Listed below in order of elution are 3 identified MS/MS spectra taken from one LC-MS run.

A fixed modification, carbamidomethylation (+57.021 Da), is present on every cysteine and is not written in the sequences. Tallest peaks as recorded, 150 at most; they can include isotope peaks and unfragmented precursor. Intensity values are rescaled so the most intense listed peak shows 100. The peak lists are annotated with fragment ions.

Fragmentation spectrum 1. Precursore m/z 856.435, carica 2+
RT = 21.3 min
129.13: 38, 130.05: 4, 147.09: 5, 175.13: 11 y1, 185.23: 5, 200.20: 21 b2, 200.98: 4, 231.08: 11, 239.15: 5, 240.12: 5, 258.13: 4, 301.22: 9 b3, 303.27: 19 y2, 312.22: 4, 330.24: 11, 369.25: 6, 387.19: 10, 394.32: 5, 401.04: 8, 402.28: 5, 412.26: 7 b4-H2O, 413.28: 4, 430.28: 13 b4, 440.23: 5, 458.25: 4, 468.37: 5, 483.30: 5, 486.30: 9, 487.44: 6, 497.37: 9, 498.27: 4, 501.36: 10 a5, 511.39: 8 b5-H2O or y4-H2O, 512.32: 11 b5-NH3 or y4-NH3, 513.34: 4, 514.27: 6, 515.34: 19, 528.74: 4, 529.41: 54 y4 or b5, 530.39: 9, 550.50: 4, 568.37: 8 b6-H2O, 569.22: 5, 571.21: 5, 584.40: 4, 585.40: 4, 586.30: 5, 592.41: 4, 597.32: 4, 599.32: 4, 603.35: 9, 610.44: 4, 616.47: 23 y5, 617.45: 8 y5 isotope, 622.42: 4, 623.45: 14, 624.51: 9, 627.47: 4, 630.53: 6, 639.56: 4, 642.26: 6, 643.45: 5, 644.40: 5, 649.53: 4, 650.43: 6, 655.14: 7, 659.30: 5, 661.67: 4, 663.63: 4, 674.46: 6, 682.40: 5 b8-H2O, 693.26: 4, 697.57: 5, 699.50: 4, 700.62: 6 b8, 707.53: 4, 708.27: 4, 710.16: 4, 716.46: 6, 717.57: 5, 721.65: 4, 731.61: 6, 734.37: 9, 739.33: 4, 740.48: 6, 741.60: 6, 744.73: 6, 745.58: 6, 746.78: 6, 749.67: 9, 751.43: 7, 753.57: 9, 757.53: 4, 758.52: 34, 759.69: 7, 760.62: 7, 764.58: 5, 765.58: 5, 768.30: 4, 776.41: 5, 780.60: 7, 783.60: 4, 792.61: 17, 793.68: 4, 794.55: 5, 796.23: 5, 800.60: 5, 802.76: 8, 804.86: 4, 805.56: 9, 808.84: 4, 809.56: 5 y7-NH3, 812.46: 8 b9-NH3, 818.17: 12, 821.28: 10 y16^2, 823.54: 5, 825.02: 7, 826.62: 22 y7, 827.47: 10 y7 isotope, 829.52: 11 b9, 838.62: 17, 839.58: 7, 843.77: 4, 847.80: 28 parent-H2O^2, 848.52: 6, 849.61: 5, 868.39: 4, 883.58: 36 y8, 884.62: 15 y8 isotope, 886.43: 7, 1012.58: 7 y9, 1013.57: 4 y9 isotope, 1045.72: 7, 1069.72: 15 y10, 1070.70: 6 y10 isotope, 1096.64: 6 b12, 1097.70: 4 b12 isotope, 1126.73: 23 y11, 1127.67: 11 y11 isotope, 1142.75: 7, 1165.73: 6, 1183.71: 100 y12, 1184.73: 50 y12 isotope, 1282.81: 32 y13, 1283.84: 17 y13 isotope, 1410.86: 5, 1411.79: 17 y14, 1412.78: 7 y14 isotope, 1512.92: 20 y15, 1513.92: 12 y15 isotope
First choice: AKTEVGGGEGPLSPEQR - 99%
Share of listed intensity explained: 49% | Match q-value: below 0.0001 | Precursor neutral mass: 1710.855 Da

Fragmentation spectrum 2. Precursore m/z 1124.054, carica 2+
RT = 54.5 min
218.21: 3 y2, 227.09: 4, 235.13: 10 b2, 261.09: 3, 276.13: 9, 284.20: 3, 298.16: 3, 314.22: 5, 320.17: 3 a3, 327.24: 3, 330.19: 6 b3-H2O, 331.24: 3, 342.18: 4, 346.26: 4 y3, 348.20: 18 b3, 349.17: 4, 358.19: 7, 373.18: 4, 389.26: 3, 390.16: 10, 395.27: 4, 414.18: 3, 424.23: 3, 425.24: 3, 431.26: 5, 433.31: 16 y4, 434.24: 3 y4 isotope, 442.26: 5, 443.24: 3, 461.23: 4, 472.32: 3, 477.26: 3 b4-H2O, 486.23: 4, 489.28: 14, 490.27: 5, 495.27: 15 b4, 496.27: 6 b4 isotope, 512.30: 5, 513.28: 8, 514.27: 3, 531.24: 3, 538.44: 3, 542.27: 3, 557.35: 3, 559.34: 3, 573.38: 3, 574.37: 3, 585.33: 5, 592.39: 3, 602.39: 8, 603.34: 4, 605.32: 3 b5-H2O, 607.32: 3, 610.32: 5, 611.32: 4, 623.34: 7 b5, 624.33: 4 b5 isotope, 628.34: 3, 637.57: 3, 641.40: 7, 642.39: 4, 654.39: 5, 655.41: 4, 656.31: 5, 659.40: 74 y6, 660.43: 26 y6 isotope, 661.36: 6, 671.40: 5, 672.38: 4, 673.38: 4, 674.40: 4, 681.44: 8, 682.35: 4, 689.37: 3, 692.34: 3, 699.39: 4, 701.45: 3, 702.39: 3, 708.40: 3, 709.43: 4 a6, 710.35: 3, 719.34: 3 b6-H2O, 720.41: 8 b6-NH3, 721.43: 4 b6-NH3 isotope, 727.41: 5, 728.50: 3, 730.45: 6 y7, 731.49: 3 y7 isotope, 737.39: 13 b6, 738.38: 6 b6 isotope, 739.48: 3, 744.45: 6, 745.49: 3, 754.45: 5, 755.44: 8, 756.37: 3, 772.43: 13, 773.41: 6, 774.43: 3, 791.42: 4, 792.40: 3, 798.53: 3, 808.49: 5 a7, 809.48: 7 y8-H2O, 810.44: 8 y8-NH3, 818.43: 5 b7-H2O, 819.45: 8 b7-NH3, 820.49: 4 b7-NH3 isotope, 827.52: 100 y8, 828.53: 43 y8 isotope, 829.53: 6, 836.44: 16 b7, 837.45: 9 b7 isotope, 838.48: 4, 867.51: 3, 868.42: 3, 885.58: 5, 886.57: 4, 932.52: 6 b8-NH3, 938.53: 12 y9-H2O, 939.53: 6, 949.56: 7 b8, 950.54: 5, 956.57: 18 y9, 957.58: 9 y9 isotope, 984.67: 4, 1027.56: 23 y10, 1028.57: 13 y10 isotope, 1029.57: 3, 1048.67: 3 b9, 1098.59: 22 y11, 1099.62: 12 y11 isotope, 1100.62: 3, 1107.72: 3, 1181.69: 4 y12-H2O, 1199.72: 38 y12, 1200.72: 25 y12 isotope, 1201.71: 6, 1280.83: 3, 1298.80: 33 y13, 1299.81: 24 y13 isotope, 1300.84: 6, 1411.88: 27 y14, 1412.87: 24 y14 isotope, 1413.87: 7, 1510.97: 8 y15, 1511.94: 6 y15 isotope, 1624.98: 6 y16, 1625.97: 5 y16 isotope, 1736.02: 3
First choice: M(+15.99)SIM(+15.99)QNVIVTAAEPAPESQAK - 99%
Share of listed intensity explained: 65% | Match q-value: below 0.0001 | Precursor neutral mass: 2246.093 Da

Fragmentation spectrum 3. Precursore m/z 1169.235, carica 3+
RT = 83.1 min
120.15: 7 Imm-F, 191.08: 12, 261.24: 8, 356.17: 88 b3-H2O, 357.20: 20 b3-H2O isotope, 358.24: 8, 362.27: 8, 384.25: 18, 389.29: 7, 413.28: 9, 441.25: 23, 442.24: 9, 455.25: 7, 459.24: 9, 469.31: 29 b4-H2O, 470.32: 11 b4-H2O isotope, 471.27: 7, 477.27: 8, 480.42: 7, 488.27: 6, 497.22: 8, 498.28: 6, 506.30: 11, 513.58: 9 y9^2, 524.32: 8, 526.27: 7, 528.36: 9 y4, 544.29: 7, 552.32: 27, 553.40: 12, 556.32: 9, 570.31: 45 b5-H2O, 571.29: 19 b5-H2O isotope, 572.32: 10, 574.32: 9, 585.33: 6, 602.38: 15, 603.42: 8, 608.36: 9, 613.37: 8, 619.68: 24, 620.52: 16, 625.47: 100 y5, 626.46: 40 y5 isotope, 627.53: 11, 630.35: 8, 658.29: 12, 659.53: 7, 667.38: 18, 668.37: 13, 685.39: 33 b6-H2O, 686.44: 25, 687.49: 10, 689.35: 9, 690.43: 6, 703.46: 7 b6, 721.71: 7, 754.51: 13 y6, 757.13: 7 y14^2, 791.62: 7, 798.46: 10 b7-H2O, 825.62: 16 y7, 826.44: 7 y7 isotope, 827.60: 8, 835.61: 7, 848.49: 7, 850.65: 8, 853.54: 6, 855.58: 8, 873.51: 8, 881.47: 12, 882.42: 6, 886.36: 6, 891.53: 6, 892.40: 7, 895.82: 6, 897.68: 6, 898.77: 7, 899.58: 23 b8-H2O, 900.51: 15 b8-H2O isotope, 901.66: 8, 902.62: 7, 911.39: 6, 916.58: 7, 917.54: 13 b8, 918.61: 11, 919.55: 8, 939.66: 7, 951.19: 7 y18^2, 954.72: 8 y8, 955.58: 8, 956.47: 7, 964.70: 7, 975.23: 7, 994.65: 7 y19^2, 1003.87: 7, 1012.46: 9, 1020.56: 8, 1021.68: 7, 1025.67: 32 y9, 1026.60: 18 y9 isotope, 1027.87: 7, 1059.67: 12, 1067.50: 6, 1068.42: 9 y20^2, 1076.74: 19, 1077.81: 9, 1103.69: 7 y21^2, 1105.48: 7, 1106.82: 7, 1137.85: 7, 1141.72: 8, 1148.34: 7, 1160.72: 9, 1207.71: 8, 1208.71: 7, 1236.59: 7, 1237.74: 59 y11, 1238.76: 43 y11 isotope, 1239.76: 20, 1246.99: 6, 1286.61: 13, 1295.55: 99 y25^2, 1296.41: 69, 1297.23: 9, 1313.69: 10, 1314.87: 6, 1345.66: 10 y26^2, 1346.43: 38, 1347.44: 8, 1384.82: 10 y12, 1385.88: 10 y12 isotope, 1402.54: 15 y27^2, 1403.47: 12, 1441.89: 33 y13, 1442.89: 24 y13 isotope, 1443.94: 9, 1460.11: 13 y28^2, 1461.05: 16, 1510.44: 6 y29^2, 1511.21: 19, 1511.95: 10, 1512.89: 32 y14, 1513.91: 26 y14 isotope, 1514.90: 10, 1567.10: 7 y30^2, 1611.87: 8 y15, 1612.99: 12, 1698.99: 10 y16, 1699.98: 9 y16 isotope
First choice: EPM(+15.99)LTDLTPSAQAFSTTSVAGFPDAEAEPPQRK - 99%
Share of listed intensity explained: 48% | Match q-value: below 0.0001 | Precursor neutral mass: 3504.683 Da

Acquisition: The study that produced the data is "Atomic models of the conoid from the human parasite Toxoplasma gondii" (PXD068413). The sample was prepared from Toxoplasma gondii. Digestion of the proteins employed trypsin. Which instrument? Orbitrap Eclipse. Fragments were measured at unit resolution, so match them within 0.5 m/z.